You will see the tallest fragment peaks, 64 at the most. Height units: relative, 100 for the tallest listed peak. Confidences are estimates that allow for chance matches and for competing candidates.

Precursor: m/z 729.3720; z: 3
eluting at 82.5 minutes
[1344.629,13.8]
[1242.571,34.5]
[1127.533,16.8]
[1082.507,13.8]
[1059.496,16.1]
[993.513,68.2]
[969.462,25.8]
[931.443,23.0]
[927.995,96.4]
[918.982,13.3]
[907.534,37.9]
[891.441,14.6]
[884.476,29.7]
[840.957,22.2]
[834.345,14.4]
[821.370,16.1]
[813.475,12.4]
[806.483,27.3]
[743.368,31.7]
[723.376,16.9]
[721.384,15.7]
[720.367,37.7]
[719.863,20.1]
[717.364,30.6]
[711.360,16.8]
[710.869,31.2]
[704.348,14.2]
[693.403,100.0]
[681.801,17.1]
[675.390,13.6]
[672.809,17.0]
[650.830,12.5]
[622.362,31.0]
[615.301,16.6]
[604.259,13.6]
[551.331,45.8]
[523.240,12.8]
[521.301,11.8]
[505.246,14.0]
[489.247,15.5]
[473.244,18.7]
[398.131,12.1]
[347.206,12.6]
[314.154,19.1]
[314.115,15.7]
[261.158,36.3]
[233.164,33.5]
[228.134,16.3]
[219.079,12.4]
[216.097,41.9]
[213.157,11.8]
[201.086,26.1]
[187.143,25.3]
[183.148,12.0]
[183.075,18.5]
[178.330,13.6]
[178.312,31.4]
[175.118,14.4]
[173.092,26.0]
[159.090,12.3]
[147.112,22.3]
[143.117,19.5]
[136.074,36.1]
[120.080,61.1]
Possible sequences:
1. EAMSSFLHTFQTLAAPHGLK (firm)
PTMs: none
Monoisotopic mass: 2185.0990 Da
Matched intensity: 49%
Residues the ladder does not order: E1-A2, F6-Q11, P16-L19
Peaks accounted for: y7 = 693.403, y17 2+ = 927.995, y18 2+ = 993.513, imm(F) = 120.080, y5 = 551.331, y9 = 907.534, FL internal = 261.158, FL-CO internal = 233.164, y6 = 622.362, y16 2+ = 884.476, y8 = 806.483, b2 = 201.086, a2 = 173.092, y1 = 147.112, y15 2+ = 840.957, b2-H2O = 183.075, b12-H2O 2+ = 681.801, p-H2O 3+ = 723.376, b3-H2O = 314.115, y17-H2O 2+ = 918.982, y7 2+ = 347.206, MS internal = 219.079

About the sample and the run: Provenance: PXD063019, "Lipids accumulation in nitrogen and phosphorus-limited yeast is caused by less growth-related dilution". Species in the dataset: Yarrowia lipolytica and Rhodotorula toruloides. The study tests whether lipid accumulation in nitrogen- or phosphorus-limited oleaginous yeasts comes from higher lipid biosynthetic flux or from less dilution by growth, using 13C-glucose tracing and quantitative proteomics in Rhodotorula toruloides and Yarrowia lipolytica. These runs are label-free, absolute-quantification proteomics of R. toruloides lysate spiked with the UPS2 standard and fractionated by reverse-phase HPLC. Sample conditions: strain: IFO0880; material: cells; method: label-free data-dependent acquisition, Orbitrap Fusion Lumos. The enzyme used for digestion was trypsin. Acquired with HCD fragmentation.